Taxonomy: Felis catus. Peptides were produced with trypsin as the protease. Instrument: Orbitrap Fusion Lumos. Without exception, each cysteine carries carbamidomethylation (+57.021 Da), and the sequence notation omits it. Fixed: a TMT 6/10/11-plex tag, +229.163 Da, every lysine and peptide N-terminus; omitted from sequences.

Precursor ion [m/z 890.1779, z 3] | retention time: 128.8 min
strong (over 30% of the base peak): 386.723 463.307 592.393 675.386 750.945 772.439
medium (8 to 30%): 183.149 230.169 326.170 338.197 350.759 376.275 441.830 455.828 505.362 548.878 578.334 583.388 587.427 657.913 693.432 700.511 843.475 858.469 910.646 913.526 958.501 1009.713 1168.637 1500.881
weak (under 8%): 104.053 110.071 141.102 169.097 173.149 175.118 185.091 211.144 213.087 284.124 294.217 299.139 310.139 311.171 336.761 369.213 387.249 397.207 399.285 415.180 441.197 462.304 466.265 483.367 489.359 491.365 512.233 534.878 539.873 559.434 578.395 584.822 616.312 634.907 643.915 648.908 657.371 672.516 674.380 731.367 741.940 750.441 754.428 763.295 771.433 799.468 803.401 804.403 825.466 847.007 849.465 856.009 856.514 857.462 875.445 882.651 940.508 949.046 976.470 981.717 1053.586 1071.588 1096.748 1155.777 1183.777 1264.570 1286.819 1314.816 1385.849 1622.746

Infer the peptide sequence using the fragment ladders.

The precursor m/z of 890.1779 at charge 3+ translates to a neutral mass of 2667.512 Da.

From the C-terminus, the y series, with water plus one proton (19.018) as its origin:
y1 376.275: +357.257 = K(+229.16)
y2 463.307: +87.032 = S
y3 578.334: +115.027 = D
y4 675.386: +97.052 = P
y5 772.439: +97.053 = P
y6 843.475: +71.036 = A
y7 958.501: +115.026 = D
y8 1071.588: +113.087 = L/I
y9 1168.637: +97.049 = P
Final y -> MH+: 1499.88 = unidentified residues

b series | from N-terminus | start H+ (1.007):
b1 587.427: +586.420 = K(+229.16) with the terminal +229.16
b2 700.511: +113.084 = L/I
b4 910.646: +210.135 = a gap, perhaps L/I + P
b5 1009.713: +99.067 = V
b6 1096.748: +87.035 = S
b7 1183.777: +87.029 = S
b8 1314.816: +131.039 = M
b9 1385.849: +71.033 = A
b10 1500.881: +115.032 = D

From these steps alone: KL[gap 210.135]VSSMADPLDAPPDSK. Leu and Ile weigh the same, so both are written L.

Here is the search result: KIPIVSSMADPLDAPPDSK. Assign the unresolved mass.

- PI: calculated 210.137, observed 210.135
The whole peptide comes to 2667.513 Da, against 2667.512 measured.

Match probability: 0.99
Explained peaks:
104.053,imm M
141.102,int(AP-CO)
169.097,int(AP)
183.149,int(IP-CO)
185.091,int(DP-CO)
211.144,int(IP)
213.087,int(DP)
230.169,tag ion
284.124,int(ADP)
294.217,b1 2+
310.139,int(PPD)
326.170,int(DPL)
338.197,y4 2+
350.759,b2 2+
376.275,y1
386.723,y5 2+
397.207,int(ADPL)
399.285,b3 2+
441.197,int(DPLD)
455.828,b4 2+
463.307,y2
505.362,b5 2+
539.873,b6-H2O 2+
548.878,b6 2+
559.434,a1
578.334,y3
583.388,b7-H2O 2+
584.822,y9 2+
587.427,b1
592.393,b7 2+
648.908,b8-H2O 2+
657.371,y4-H2O
657.913,b8 2+
672.516,a2
675.386,y4
693.432,b9 2+
700.511,b2
741.940,b10-H2O 2+
750.945,b10 2+
754.428,y5-H2O
772.439,y5
799.468,b11 2+
825.466,y6-H2O
843.475,y6
847.007,b12-H2O 2+
856.009,b12 2+
856.514,b12 2+ isotope
882.651,a4
910.646,b4
913.526,b13 2+
949.046,b14 2+
958.501,y7
981.717,a5
1009.713,b5
1071.588,y8
1096.748,b6
1155.777,a7
1168.637,y9
1183.777,b7
1286.819,a8
1314.816,b8
1385.849,b9
1500.881,b10